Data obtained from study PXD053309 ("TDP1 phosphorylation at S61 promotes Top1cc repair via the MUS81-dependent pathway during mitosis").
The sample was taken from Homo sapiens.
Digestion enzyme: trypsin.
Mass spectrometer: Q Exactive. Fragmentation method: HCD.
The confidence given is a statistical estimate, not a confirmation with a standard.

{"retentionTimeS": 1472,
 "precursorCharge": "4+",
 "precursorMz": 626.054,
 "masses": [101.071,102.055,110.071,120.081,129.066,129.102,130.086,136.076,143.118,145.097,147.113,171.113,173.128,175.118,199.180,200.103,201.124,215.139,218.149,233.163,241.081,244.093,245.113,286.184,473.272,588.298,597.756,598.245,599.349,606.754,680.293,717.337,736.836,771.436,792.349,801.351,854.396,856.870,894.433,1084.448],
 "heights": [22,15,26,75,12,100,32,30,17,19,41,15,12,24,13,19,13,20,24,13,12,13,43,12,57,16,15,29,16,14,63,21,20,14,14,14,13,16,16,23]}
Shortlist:
#1 KKDQVTAQEIFQDN[Deamidated]HEDGPTAK via the M+1 peak, probability 90%
Mods: deamidation on N14
Elemental formula: C106H166N30O40
Cleavages seen: 14 of 21
Species: Homo sapiens
Measured neutral mass: 2500.187 Da (M+1 peak)
Residues whose order the peaks leave open: D3-V5, T6-A7, D13-N14, G18-T20
Peak assignments: y1 = 147.113, y2 = 218.149, y5 = 473.272, y6 = 588.298, y7 = 717.337, y8 = 854.396, y10 = 1084.448, y11 2+ = 606.754, y12 2+ = 680.293, y13 2+ = 736.836, y14 2+ = 801.351, b2 2+ = 129.102, b5 = 599.349, b7 = 771.436, y1-NH3 = 130.086, y2-NH3 = 201.124, y11-H2O 2+ = 597.756, y11-NH3 2+ = 598.245, y14-H2O 2+ = 792.349, y15-NH3 2+ = 856.870, AQ internal = 200.103, DQ internal = 244.093, Q immonium = 101.071, E immonium = 102.055, H immonium = 110.071, F immonium = 120.081